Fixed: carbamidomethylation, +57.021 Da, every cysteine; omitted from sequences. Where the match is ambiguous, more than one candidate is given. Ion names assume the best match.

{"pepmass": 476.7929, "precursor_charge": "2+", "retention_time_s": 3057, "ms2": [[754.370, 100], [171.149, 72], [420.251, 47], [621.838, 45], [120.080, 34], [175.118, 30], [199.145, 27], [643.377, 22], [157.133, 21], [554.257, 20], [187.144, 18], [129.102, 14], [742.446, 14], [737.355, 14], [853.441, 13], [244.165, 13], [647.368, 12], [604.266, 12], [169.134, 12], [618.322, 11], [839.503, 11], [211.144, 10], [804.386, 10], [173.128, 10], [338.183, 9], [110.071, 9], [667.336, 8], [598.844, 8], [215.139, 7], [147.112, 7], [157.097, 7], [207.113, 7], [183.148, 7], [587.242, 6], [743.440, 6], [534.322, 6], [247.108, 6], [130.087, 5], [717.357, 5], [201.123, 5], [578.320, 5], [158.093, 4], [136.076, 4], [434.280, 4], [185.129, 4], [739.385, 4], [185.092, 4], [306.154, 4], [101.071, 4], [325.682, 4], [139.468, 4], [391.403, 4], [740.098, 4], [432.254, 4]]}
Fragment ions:
147.112,y1+
244.165,y2+
643.377,y6+
742.446,y7+
839.503,y8+
420.251,y8++
211.144,b2+
129.102,y1-H2O+
130.087,y1-NH3+
183.148,a2+
101.071,imm. Q
Candidate peptides:
* LPVGQTLPK, probability 99%
Formula: C44H77N11O12
Theoretical neutral mass: 951.5753 Da
Error: -4.3 ppm
Bonds covered: 5 of 8
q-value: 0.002

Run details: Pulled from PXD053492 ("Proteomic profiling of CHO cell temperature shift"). The sample was obtained from Cricetulus griseus. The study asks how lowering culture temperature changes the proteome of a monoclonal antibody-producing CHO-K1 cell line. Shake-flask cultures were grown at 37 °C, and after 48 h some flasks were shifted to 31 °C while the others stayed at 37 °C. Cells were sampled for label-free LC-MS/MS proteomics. Conditions of this sample: strain: CHO-K1 (monoclonal antibody producing); material: cells; medium: SFM-II; treatment: 37 °C (no shift). Cleavage enzyme: trypsin. Which instrument and fragmentation? Orbitrap Eclipse and HCD.